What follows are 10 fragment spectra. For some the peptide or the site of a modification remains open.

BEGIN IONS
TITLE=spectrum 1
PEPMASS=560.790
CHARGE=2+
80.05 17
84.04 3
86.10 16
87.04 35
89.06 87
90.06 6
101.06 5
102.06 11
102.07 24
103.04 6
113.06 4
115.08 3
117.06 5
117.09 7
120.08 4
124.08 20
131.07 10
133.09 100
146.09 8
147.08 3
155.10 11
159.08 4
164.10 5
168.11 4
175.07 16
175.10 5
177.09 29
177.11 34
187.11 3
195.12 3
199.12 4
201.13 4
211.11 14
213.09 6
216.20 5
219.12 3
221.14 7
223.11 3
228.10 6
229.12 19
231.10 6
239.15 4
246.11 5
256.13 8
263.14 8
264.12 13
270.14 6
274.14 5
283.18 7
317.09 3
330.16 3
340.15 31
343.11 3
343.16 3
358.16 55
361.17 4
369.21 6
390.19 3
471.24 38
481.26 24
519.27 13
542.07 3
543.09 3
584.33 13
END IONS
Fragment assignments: y1 +A (90.06), y2 +S (177.09), y3 +S (264.12), b2 +[Formyl]-VT (229.12), b3 +E (358.16), b4 +L (471.24), b5 +L (584.33), y2-18 (159.08), y3-18 (246.11), b2-18 (211.11), b3-18 (340.15), a2 (201.13), a3 (330.16), internal-SSV-18 (256.13), internal-SSV (274.14), internal-SSVS (361.17), imm. E-18 (84.04), imm. L/I (86.10), imm. E (102.06)
Suggested sequence: [Formyl]-VTELLSSVSSA
Certainty: 90%
Theoretical neutral mass: 1119.5659 Da
Share of listed intensity explained: 34%
Residues the ladder does not order: V1-T2, S6-V8

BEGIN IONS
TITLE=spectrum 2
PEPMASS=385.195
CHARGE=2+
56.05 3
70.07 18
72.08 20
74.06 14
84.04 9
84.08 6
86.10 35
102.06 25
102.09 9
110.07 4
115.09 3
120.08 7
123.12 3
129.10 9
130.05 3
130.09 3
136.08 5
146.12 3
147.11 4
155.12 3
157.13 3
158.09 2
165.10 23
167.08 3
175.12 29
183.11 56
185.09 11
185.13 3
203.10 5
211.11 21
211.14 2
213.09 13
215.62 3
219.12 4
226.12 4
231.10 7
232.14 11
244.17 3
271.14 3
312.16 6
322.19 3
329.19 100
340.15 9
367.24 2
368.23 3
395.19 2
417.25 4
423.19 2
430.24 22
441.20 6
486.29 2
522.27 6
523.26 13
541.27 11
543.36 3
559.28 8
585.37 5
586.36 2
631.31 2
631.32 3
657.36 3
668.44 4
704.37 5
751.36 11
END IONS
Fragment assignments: y1 +R (175.12), y2 +G (232.14), y3 +P (329.19), y4 +T (430.24), y4^2 (215.62), y5 +E[Dehydrated] (541.27), y5^2 (271.14), b3 +EVE[Dehydrated] (340.15), b4 +T (441.20), y1-17 (158.09), y3-17 (312.16), y5-18 (523.26), b2-18 (211.11), b4-18 (423.19), a1 (102.06), internal-E[Dehydrated]T-28 (185.09), internal-E[Dehydrated]T (213.09), imm. P (70.07), imm. V (72.08), imm. T (74.06), imm. E-18 (84.04)
Suggested sequence: EVE[Dehydrated]TPGR
Certainty: 65%
Next best: E[Dehydrated]VETPGR (prob. 20%)
Positional isomers that this scan does not fully resolve.

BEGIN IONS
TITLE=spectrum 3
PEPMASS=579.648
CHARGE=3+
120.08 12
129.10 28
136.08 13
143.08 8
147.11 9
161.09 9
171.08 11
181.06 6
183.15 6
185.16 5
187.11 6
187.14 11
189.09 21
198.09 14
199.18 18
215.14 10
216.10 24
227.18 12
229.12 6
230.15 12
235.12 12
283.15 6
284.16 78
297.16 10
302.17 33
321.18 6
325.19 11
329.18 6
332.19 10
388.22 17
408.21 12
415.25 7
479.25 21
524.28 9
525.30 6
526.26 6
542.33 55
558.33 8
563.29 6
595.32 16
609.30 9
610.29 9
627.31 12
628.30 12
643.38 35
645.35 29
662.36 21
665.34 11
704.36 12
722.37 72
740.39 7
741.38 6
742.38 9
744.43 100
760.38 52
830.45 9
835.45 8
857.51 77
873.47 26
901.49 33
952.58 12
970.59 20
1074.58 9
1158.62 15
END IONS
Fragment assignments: y1 +K (147.11), y3 +SS (321.18), y3^2 (161.09), y4 +S (408.21), y5 +A (479.25), y7 +SV (665.34), y8 +G (722.37), y9 +I (835.45), y12 +PAA (1074.58), b2 +TN (216.10), b3 +L (329.18), b5 +PH (563.29), b6 +V (662.36), b8 +PA (830.45), b9 +A (901.49), b12 +IGS (1158.62), y1-18 (129.10), y8-18 (704.36), b2-18 (198.09), internal-NLP (325.19)
Suggested sequence: TNLPHVPAAIGSVASSSK isolated at M+1
Certainty: 99%
Theoretical neutral mass: 1734.9264 Da
Share of listed intensity explained: 28%
Residues the ladder does not order: T1-N2, P4-H5, P7-A8

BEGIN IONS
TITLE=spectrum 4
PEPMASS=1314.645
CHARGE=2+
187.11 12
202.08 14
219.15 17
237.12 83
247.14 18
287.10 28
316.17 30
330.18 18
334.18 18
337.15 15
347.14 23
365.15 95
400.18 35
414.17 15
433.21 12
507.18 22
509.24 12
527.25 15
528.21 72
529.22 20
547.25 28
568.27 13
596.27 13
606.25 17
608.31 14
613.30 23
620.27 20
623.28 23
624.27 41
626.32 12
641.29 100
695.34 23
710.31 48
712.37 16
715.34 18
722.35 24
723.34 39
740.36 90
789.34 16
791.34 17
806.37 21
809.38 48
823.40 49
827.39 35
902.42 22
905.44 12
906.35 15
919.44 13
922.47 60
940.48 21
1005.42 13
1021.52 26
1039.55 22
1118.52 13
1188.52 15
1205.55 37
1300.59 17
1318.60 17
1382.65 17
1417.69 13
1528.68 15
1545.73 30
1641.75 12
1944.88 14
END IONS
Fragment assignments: y2 +FA (237.12), b2 +NS (202.08), b3 +Y (365.15), b4 +Y (528.21), b5 +L (641.29), b6 +V (740.36), b7 +S (827.39), b8 +L (940.48), b9 +V (1039.55), b12 +DNN (1382.65), b13 +Y (1545.73), b17 (1944.88), b3-18 (347.14), b5-18 (623.28), b5-17 (624.27), b6-18 (722.35), b6-17 (723.34), b7-18 (809.38), b8-18 (922.47), b13-17 (1528.68), a3 (337.15), a5 (613.30), a6 (712.37), internal-VS (187.11), internal-VF-28 (219.15), internal-VF (247.14), internal-NGD (287.10), internal-FSV-18 (316.17), internal-FSV (334.18), internal-INGD (400.18), internal-SYY (414.17), internal-GDIF (433.21), internal-DNNY (507.18), internal-SYYL (527.25)
Suggested sequence: NSYYLVSLVDNNYINGDIFSVFA isolated at M+1
Certainty: 80%
Next best: NSYYLVSLVDNNYIN[Deamidated]GDIFSVFA (prob. 15%)
The extra dalton could be deamidation or an isotope peak.

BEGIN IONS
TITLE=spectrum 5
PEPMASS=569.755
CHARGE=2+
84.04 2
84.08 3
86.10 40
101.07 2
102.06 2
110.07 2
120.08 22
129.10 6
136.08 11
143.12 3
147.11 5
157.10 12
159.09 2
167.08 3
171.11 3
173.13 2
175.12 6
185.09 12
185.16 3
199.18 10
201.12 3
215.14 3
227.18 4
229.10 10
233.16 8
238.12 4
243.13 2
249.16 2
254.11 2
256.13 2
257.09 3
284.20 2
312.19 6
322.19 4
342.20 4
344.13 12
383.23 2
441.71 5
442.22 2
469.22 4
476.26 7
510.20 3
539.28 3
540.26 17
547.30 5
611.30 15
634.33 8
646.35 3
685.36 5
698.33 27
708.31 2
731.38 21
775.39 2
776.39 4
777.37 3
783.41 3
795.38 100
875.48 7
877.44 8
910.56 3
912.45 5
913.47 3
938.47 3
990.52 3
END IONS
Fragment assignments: y1 +R (175.12), y2 +F (322.19), y3 +M[Oxidation] (469.22), y4 +A (540.26), y5 +A (611.30), y6 +S (698.33), y7 +P (795.38), y8^2 +S (441.71), b2 +C[Pyro-carbamidomethyl]I (257.09), b3 +S (344.13), y4-64 (476.26), y5-64 (547.30), y6-64 (634.33), y7-64 (731.38), y7-18 (777.37), b5-18 (510.20), a2 (229.10), internal-SP-28 (157.10), internal-SP-18 (167.08), internal-IS-28 (173.13), internal-SP (185.09), internal-IS (201.12), internal-PSA-18 (238.12), internal-PSA (256.13), imm. L/I (86.10), imm. F (120.08)
Suggested sequence: C[Pyro-carbamidomethyl]ISPSAAM[Oxidation]FR
Certainty: 75%
Next best: something else (prob. 25%)

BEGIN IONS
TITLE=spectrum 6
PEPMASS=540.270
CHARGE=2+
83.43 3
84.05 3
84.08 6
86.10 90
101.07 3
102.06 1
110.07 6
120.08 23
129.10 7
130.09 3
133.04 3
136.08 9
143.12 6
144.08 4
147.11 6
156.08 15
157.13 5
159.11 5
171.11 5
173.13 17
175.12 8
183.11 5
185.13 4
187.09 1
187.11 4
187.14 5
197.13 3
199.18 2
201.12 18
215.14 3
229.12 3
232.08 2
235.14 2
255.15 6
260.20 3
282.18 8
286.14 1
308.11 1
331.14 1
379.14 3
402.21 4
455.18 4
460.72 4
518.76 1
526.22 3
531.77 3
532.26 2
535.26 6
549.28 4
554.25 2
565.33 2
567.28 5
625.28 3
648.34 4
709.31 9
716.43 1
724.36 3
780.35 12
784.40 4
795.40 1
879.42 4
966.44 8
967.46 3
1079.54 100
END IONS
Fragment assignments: y1 +H (156.08), y2 +V (255.15), y3 +F (402.21), y4 +F (549.28), y5 +C[Carbamidomethyl] (709.31), y6 +A (780.35), y7 +V (879.42), y8 +S (966.44), b2 +IS (201.12), b2-18 (183.11), b3-18 (282.18), a2 (173.13), prec (1079.54), internal-VA-28 (143.12), internal-SV-28 (159.11), internal-VA (171.11), internal-SV (187.11), internal-AC[Carbamidomethyl] (232.08), internal-C[Carbamidomethyl]F (308.11), internal-VAC[Carbamidomethyl] (331.14), internal-AC[Carbamidomethyl]F (379.14), internal-C[Carbamidomethyl]FF (455.18), internal-AC[Carbamidomethyl]FF (526.22), internal-C[Carbamidomethyl]FFV (554.25), imm. L/I (86.10), imm. H (110.07), imm. F (120.08), imm. C(cam) (133.04)
Suggested sequence: ISVAC[Carbamidomethyl]FFVH
Certainty: 99%
Theoretical neutral mass: 1078.5270 Da
Share of listed intensity explained: 74%
Residues the ladder does not order: none

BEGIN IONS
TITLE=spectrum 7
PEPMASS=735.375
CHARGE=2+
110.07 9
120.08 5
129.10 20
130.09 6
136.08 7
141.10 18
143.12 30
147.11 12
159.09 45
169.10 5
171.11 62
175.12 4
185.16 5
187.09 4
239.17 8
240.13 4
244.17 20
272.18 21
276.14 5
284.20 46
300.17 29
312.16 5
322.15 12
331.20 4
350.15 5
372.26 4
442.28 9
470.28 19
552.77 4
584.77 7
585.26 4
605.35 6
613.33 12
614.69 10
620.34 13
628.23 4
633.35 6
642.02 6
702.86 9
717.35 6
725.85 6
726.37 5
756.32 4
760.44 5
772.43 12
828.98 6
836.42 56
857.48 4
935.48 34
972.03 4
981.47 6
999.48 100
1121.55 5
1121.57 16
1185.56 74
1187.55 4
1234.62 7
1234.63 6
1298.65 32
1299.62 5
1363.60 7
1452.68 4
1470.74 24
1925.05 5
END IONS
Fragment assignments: y1 +K (147.11), y2 +P (244.17), y3 +K (372.26), y5 +TM[Oxidation] (620.34), y7 +TD (836.42), y8 +Y (999.48), y9 +W (1185.56), y10 +L (1298.65), b2 +AV (171.11), b3 +L (284.20), b4 +W (470.28), y1-18 (129.10), y1-17 (130.09), y6-18 (717.35), y8-64 (935.48), y8-18 (981.47), y9-64 (1121.57), y9-17^2 (584.77), a2 (143.12), a4 (442.28), prec-17^2 (726.37), internal-LW-28 (272.18), internal-M[Oxidation]K (276.14), internal-LW (300.17), imm. Y (136.08), imm. W (159.09)
Suggested sequence: AVLWYTDTM[Oxidation]KPK isolated at M+1
Certainty: 99%
Theoretical neutral mass: 1467.7432 Da
Share of listed intensity explained: 73%
Residues the ladder does not order: A1-V2, T6-D7, T8-M9

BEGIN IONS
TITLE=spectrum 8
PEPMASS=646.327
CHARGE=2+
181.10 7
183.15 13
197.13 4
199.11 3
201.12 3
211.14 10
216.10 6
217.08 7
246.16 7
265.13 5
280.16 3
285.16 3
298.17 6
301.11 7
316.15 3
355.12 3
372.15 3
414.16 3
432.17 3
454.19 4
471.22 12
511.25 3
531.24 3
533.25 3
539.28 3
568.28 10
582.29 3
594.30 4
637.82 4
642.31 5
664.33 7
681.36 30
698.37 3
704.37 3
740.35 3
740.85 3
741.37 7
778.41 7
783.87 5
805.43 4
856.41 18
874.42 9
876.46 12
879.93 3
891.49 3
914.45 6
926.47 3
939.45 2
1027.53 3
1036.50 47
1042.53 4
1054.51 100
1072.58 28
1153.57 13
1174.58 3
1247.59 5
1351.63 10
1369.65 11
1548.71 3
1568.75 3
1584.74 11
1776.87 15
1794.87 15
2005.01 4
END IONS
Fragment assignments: y7 (704.37), y8 +T (805.43), y9 +A (876.46), y11 +PV (1072.58), y2-17 (201.12)
Suggested sequence: SMPVATAC[Carbamidomethyl]ALAAK isolated at M+1
Certainty: 35%
Next best: something else (prob. 65%)

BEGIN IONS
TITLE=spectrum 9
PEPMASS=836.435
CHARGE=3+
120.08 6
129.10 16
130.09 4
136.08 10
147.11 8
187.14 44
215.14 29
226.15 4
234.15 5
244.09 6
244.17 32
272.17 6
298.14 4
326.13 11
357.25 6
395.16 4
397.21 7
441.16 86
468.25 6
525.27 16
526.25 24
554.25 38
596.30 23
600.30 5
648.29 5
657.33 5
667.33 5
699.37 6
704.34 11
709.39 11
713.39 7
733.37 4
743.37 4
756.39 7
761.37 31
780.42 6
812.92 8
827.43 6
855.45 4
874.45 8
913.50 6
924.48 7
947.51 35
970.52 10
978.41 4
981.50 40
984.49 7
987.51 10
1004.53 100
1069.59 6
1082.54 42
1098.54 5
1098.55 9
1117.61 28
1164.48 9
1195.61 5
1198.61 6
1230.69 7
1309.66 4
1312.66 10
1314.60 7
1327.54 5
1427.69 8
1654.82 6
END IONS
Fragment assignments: y1 +K (147.11), y2 +S (234.15), y3 +Y (397.21), y4 +A (468.25), y5 +G (525.27), y6 +A (596.30), y7 +I (709.39), y8 +A (780.42), y10 +SG (924.48), y11 +G (981.50), y12 +T (1082.54), y13 +L (1195.61), y14 +N (1309.66), b2 +TI (215.14), b9 (913.50), b10 +G (970.52), b11 +V (1069.59), b12 +E (1198.61), b13 +N (1312.66), b14^2 +L (713.39), y1-18 (129.10), y1-17 (130.09), y19-17^2 (874.45), b17-17^2 (827.43), b18-18^2 (855.45), b20-18^2 (947.51), a2 (187.14), internal-EN (244.09), imm. Y (136.08)
Suggested sequence: TIVGKEDGIGVENLTGSGAIAGAYSK
Certainty: 99%
Theoretical neutral mass: 2506.2915 Da
Share of listed intensity explained: 43%
Residues the ladder does not order: T1-I2, V3-I9, S17-G18

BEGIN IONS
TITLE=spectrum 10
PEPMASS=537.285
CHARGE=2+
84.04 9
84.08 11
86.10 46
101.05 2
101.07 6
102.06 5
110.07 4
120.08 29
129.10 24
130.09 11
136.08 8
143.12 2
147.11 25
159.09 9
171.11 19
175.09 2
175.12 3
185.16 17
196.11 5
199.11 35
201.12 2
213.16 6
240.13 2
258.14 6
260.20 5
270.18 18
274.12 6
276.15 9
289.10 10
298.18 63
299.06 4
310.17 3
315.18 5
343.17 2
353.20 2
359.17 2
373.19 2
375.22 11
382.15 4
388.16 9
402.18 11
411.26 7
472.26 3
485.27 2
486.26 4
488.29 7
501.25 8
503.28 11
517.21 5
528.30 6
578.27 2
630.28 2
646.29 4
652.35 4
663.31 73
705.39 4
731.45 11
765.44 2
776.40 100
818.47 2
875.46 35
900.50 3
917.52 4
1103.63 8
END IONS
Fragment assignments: y1 +K (147.11), y2 +E (276.15), y3 +V (375.22), y4 +Q (503.28), y5 +C[Carbamidomethyl] (663.31), y6 +L (776.40), y7 +V (875.46), b2 +[Formyl]-AV (199.11), b3 +V (298.18), b4 +L (411.26), y1-18 (129.10), y1-17 (130.09), y2-18 (258.14), y4-18 (485.27), y4-17 (486.26), y5-17 (646.29), a2 (171.11), a3 (270.18), internal-VL-28 (185.16), internal-VL (213.16), internal-LC[Carbamidomethyl] (274.12), internal-C[Carbamidomethyl]Q (289.10), internal-VLC[Carbamidomethyl] (373.19), internal-C[Carbamidomethyl]QV (388.16), internal-LC[Carbamidomethyl]Q (402.18), internal-VVLC[Carbamidomethyl] (472.26), internal-VLC[Carbamidomethyl]Q (501.25), internal-C[Carbamidomethyl]QVE (517.21), imm. E-18 (84.04), imm. K-17 (84.08), imm. L/I (86.10), imm. Q (101.07), imm. E (102.06)
Suggested sequence: [Formyl]-AVVLC[Carbamidomethyl]QVEK
Certainty: 90%
Theoretical neutral mass: 1072.5587 Da
Share of listed intensity explained: 81%
Residues the ladder does not order: A1-V2

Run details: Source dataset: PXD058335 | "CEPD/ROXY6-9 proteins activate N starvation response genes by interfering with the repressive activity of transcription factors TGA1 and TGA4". The sample analysed here came from Arabidopsis thaliana. Proteins were subjected to digestion with trypsin. Analysis was carried out on Q Exactive HF. The peak lists were processed by MaxQuant, which moves fragments of known charge to their 1+ m/z.